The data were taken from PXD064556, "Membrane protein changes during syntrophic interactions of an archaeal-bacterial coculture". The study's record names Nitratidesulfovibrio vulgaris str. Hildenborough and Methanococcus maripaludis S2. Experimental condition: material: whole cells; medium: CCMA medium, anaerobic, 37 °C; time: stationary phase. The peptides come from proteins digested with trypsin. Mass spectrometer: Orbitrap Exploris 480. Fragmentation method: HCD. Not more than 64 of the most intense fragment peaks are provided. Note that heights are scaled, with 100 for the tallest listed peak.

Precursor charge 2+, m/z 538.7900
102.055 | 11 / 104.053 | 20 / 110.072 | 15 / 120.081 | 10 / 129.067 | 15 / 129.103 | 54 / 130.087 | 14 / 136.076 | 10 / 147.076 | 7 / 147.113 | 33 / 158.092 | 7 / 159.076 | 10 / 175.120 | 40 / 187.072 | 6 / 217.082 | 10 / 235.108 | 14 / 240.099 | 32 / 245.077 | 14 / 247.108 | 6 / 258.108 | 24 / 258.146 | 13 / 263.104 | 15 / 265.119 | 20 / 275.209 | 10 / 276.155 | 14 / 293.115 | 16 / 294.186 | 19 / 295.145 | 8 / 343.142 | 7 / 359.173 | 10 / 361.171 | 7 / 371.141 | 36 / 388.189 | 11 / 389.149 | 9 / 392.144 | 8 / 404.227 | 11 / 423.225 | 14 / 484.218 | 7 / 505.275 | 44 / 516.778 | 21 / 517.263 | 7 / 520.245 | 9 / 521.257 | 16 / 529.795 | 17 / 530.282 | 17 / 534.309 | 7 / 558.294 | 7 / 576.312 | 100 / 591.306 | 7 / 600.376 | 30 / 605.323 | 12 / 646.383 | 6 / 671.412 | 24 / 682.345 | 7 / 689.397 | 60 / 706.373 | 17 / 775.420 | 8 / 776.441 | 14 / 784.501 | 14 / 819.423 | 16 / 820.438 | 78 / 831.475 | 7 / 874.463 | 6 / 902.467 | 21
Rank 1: TRDITSLDR
Reliability: 90%
Theoretical neutral mass: 1075.5622 Da | Mass error: +3.0 ppm | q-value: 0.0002 | Protein match: Phenylacetate-coenzyme A ligase (paaK-2, Q72BM0) | Residues: 300-308 | Neutral mass: 1075.565 Da | Residues whose order the peaks leave open: T1-R2, D3-I4, T5-D8
Explained peaks: {"158.092": "y1-NH3", "175.120": "y1", "530.282": "precursor-NH3++", "591.306": "y5", "819.423": "y7", "874.463": "a8", "902.467": "b8"}
Probably co-isolated: EQMLATTQR (2+, m/z 539.27): b2 258.108, b3 389.149, y3 404.227, y4 505.275, y5 576.312, y6 689.397, y7 820.438